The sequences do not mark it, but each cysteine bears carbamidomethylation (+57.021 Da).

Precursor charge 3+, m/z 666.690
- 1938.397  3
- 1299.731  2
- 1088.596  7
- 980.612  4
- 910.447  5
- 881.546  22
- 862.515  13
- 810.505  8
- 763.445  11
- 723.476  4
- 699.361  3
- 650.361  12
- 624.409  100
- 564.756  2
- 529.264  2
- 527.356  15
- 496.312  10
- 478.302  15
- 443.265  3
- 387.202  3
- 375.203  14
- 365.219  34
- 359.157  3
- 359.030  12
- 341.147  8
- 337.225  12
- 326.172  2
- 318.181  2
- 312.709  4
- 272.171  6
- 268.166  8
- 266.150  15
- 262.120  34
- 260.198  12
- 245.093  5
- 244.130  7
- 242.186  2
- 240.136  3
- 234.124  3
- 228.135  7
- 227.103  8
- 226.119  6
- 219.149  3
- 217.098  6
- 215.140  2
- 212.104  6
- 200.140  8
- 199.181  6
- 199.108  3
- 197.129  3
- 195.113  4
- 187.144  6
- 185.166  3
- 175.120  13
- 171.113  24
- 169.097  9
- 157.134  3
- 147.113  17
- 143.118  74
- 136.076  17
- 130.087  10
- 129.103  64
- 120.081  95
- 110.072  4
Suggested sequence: KVPENMPNPEVLAQYLR - 90%
Modified residues: none
Calculated mass: 1997.0404 Da
Share of listed intensity explained: 10%
Source protein: Lysine--tRNA ligase (lysS, A0AAE6IV12)
Protein positions: 79-95
Measured neutral mass: 1997.048 Da
Order not shown by the fragments: K1-M6, P7-N8, P9-E10, A13-L16
Peak labels:
175.120: y1
650.361: y5
763.445: y6
862.515: y7
1088.596: y9
1299.731: y11
699.361: b6
910.447: b8
136.076: Imm-Y
Likely co-fragmented peptide: AVFNLLDDKVASVPPAVLK (3+), giving y1 147.113, b2 171.113, y2 260.198, b3 318.181, y5 527.356, y6 624.409, y7 723.476, y8 810.505, y9 881.546, y10 980.612

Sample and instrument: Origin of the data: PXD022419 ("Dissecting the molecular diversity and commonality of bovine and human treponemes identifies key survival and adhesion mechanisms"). Recorded for this sample: material: cell pellet. Proteins were proteolysed with trypsin. These spectra were measured on Q Exactive.